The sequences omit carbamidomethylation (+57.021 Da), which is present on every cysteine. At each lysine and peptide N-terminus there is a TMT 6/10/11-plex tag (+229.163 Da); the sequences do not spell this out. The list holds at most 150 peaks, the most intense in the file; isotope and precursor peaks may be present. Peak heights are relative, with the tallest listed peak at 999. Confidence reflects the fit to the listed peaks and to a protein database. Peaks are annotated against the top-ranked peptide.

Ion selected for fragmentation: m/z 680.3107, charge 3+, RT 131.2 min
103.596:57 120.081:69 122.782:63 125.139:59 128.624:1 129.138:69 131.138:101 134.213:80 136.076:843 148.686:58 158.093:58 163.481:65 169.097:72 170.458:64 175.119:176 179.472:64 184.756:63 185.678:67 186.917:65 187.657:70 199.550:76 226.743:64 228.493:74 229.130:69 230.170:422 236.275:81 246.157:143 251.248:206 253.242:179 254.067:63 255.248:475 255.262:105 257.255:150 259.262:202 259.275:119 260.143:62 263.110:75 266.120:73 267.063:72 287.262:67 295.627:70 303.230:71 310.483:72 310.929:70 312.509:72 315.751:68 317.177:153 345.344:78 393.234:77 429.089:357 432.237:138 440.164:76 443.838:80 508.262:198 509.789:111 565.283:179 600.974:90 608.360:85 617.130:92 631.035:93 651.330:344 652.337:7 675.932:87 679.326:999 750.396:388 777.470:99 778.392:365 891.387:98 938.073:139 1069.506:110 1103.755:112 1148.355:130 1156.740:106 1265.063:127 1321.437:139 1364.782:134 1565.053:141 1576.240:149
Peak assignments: 175.119 y1 +R, 246.157 y2 +A, 432.237 y3 +W, 393.234 b1 +Y, 508.262 b2 +D, 565.283 b3 +G, 778.392 b5 +NV, 158.093 y1-NH3, 229.130 y2-NH3, 750.396 a5, 120.081 immonium F, 136.076 immonium Y, 230.170 intact tag, 129.138 reporter, 131.138 reporter
Sequence: YDGNVYENM[+15.9949]FEWAR
How sure: firm, 99%
Mods: oxidation on M9
Matched intensity: 30%
Bond coverage: 7 of 13
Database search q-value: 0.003
Observed mass: 2037.910 Da
Residues whose order the peaks leave open: N4-V5, Y6-E11

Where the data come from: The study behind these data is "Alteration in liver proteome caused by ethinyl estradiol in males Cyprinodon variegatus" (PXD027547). The origin of the sample is Cyprinodon variegatus. Conditions of this sample: run type: fraction series; material: liver; sex: male; TMT mix: 5 ethinyl estradiol 100 ng/L pools and 5 solvent control (DMSO) pools; time: 7 days exposure. Digestion was done with trypsin. Acquired on LTQ Orbitrap Elite.